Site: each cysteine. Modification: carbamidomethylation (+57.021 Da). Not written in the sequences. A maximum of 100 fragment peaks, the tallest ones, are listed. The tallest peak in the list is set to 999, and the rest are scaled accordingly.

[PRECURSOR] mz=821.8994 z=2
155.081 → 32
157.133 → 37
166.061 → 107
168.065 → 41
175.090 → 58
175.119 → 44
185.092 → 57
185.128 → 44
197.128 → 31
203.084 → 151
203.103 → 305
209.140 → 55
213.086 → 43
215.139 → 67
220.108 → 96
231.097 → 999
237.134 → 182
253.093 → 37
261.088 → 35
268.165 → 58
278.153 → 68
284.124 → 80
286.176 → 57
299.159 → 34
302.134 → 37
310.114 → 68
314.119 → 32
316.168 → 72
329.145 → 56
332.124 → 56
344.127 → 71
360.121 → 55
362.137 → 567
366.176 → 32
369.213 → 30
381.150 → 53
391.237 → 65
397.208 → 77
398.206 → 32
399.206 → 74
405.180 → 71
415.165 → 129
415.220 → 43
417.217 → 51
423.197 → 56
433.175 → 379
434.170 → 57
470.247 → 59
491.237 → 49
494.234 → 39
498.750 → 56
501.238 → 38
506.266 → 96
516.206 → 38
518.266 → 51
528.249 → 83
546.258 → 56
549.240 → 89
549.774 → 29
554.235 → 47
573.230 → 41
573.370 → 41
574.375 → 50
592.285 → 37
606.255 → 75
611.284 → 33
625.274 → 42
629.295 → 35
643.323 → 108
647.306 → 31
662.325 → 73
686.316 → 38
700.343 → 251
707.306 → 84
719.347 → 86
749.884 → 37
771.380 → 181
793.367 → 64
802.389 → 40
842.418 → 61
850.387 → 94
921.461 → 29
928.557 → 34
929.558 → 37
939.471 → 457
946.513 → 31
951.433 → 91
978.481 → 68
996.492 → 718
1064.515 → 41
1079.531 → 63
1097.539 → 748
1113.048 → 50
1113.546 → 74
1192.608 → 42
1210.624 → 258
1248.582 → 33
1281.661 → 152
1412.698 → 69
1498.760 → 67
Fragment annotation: y2 +MK 278.153 | y3 +L 391.237 | y4 +D 506.266 | y5 +H 643.323 | y6 +G 700.343 | y7 +A 771.380 | y8 +A 842.418 | y9 +P 939.471 | y10 +G 996.492 | y10++ 498.750 | y11 +T 1097.539 | y12 +L 1210.624 | y13 +A 1281.661 | y14 +M 1412.698 | b2 +TE 231.097 | b3 +M 362.137 | b4 +A 433.175 | b5 +L 546.258 | b6 +T 647.306 | y9-H2O 921.461 | y10-H2O 978.481 | y11-H2O 1079.531 | y12-H2O 1192.608 | b2-H2O 213.086 | b3-H2O 344.127 | b4-H2O 415.165 | b5-H2O 528.249 | b6-H2O 629.295 | b7-H2O 686.316 | a2 203.103 | a4 405.180 | a5 518.266 | int(GP) 155.081 | int(AL-CO) 157.133 | int(MA-CO) 175.090 | int(AL) 185.128 | int(LT-H2O) 197.128 | int(MA) 203.084 | int(LT) 215.139 | int(HD) 253.093 | int(EM) 261.088 | int(ALT-H2O) 268.165 | int(ALT) 286.176 | int(GHD) 310.114 | int(MAL) 316.168 | int(HDL) 366.176 | int(LTGP) 369.213 | int(AGHD) 381.150 | int(MALT) 417.217 | int(GHDL) 423.197 | int(PAAGHD) 549.240
Possible peptides:
  TEMALTGPAAGHDLMK | confident, 99%
Calculated mass: 1641.7855 Da; Error: -0.7 ppm; Intensity explained: 73%; Observed mass: 1641.784 Da

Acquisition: Species listed for the study: Alteromonas macleodii and Ruegeria pomeroyi DSS-3. Sample conditions: strain: DSS-3; material: cells; medium: glucose + acetate. Enzyme: trypsin. Mass spectrometer used: Orbitrap Fusion.